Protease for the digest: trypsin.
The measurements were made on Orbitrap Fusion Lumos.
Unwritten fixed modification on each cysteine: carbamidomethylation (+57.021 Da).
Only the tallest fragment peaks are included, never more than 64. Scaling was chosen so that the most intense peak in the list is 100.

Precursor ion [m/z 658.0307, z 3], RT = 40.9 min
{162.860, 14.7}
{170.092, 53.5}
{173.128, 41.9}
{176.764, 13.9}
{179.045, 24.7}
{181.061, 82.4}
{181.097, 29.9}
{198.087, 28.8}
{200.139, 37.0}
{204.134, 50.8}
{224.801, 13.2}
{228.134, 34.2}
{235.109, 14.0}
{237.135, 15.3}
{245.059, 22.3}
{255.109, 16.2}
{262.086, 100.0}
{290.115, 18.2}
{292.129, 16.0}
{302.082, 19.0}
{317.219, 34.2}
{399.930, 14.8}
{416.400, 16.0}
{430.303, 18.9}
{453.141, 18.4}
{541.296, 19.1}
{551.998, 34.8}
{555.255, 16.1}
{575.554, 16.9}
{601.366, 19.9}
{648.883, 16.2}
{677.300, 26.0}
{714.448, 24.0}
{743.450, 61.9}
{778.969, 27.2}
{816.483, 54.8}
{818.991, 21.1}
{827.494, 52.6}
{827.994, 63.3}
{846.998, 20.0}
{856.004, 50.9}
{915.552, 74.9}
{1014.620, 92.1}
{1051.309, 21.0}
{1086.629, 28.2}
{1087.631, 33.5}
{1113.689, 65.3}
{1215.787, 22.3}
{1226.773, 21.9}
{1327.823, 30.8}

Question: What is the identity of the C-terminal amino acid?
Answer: Residue: lysine (K).

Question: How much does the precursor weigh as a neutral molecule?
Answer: Applying (m/z − 1.00728) × 3 yields 1971.070 Da.

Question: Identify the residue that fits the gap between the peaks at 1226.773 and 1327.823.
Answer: The two peaks differ by 101.050; this matches threonine (T), residue mass 101.048.

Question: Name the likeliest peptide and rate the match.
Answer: NM[Oxidation]GPAGTTLVVVKEEILGK
How sure: 99%

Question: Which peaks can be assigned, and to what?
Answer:
mz,ion
204.13,y2
317.22,y3
430.30,y4
816.48,y7
915.55,y8
1014.62,y9
1113.69,y10
1226.77,y11
1327.82,y12
743.45,y14^2
778.97,y15^2
827.49,y16^2
552.00,y16^3
856.00,y17^2
262.09,b2
847.00,y17-H2O^2
198.09,b2-CH4SO
245.06,b2-NH3
255.11,b3-CH4SO
302.08,b3-NH3
541.30,internal PAGTTL
827.99,y16^2 isotope